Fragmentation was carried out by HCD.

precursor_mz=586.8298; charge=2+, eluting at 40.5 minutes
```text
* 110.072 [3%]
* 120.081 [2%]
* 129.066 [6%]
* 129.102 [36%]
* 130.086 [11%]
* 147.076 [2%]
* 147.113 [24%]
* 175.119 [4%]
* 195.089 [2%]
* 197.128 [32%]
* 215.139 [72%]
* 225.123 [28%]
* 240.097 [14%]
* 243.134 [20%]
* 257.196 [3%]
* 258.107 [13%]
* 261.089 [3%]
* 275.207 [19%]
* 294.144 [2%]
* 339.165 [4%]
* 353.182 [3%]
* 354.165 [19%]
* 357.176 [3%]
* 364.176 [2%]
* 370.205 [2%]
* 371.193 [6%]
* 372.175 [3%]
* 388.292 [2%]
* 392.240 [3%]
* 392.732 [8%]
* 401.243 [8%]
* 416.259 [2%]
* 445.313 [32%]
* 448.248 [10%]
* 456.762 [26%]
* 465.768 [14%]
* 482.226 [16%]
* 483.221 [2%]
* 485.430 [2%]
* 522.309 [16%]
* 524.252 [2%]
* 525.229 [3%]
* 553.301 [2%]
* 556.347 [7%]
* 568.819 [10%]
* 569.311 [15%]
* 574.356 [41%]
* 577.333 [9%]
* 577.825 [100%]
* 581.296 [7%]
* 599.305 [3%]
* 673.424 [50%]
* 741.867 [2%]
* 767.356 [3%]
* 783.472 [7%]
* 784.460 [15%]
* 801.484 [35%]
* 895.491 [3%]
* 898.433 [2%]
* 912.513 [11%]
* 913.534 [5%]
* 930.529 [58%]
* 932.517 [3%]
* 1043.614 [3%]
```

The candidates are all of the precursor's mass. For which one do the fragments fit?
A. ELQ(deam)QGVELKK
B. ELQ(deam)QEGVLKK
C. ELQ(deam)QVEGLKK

C
How many b and y ions does each candidate match? 12 for A, 12 for B and 15 for C.

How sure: 0.99
Peak identities:
y1 +K 147.11
y2 +K 275.21
y3 +L 388.29
y4 +G 445.31
y5 +E 574.36
y6 +V 673.42
y7 +Q 801.48
y7 2+ 401.24
y8 +Q(deam) 930.53
y8 2+ 465.77
y9 +L 1043.61
y9 2+ 522.31
b2 +EL 243.13
b3 +Q(deam) 372.18
b5 +QV 599.31
y1-H2O 129.10
y1-NH3 130.09
y2-H2O 257.20
y5-H2O 556.35
y7-H2O 783.47
y7-NH3 784.46
y7-H2O 2+ 392.24
y7-NH3 2+ 392.73
y8-H2O 912.51
y8-H2O 2+ 456.76
b2-H2O 225.12
b3-H2O 354.17
b4-H2O 482.23
b5-H2O 581.30
b7-H2O 767.36
a2 215.14
p-H2O 2+ 577.83
int Q(deam)Q 258.11
int Q(deam)QV 357.18
int LQ(deam)Q 371.19